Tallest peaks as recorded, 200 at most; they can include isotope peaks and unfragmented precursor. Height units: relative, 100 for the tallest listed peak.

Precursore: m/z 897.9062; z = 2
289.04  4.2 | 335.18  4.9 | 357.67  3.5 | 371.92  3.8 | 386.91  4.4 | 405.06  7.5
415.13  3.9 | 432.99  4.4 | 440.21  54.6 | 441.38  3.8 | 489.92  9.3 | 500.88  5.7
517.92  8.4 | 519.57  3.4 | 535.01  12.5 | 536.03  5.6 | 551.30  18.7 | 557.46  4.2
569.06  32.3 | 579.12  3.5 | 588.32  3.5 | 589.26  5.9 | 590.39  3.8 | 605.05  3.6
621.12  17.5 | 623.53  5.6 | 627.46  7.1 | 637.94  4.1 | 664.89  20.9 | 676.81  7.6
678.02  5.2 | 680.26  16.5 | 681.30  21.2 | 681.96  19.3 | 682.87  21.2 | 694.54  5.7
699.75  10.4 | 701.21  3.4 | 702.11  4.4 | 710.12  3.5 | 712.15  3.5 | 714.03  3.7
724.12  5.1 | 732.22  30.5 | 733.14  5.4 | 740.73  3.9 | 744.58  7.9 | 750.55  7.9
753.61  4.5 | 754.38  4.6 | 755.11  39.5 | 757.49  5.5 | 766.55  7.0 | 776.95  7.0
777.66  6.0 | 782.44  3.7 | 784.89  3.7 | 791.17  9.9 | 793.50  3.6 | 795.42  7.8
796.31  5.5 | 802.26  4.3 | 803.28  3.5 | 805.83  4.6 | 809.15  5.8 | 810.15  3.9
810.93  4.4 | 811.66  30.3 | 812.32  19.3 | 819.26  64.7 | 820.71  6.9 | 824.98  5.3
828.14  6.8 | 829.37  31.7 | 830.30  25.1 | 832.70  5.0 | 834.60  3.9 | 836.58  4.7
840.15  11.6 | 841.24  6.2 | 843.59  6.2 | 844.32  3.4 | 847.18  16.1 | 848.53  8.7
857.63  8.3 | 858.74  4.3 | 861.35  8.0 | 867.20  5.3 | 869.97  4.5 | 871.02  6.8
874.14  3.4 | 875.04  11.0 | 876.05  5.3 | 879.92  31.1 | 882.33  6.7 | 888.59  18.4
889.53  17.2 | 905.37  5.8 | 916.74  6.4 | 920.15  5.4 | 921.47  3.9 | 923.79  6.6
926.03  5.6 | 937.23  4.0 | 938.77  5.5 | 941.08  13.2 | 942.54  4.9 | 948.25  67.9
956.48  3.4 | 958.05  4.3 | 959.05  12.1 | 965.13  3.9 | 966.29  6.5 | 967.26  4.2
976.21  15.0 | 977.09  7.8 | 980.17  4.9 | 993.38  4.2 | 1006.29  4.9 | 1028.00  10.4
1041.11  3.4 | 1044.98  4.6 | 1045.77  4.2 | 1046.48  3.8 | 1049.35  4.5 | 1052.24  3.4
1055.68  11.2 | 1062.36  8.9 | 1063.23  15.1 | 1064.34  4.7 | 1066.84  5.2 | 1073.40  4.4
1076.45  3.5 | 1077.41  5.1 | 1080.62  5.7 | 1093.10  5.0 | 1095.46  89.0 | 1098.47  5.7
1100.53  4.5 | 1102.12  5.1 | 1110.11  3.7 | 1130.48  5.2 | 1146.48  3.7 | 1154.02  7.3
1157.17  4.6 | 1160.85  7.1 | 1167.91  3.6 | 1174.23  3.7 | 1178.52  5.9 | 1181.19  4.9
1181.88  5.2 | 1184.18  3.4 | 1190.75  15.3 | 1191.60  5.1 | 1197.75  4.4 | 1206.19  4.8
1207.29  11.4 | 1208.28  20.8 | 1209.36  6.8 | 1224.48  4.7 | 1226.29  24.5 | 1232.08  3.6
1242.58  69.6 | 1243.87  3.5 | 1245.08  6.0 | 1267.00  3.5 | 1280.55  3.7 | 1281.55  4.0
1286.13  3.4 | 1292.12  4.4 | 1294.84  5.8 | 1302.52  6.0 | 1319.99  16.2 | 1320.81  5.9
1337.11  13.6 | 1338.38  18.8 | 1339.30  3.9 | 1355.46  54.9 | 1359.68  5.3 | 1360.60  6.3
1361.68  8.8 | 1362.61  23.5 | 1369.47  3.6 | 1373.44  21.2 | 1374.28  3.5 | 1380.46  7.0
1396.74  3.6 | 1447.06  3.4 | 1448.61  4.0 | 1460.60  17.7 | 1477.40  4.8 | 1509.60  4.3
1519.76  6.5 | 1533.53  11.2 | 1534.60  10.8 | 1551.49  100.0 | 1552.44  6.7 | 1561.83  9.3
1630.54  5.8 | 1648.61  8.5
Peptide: GNYSMFFESYEPVPK [0.99]
Modifications: none | Molecular formula: C84H115N17O25S | Theoretical neutral mass: 1793.7971 Da | Precursor mass error: +0.4 ppm | Share of listed intensity explained: 43% | Bond coverage: 12 of 14 | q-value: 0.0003 | Precursor neutral mass: 1793.798 Da
Identified fragments:
b13	1551.49
y9	1095.46
y10	1242.58
y8	948.25
y7	819.26
b11	1355.46
y4	440.21
y5	569.06
y6	732.22
b10	1226.29
y11	1373.44
b10-H2O	1208.28
y13(2+)	812.32
b6-H2O	681.96
b11-NH3	1338.38
precursor-H2O(2+)	888.59
y12	1460.60
b7	847.18
b9	1063.23
b8	976.21
b5-H2O	535.01
b13-H2O	1533.53
b13-H2O iso1	1534.60
b14	1648.61
b8 iso1	977.09
b4-NH3	405.06
b13 iso1	1552.44
b14-H2O	1630.54
y6 iso1	733.14
y9-H2O	1077.41
b9 iso1	1064.34
y10-H2O	1224.48
b11-NH3 iso1	1339.30
y4 iso1	441.38
y11 iso1	1374.28

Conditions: Proteolysis was carried out with trypsin. Fragmentation: CID; instrument: Orbitrap Fusion Lumos. Fragment masses are of low resolution, good to about 0.5 m/z.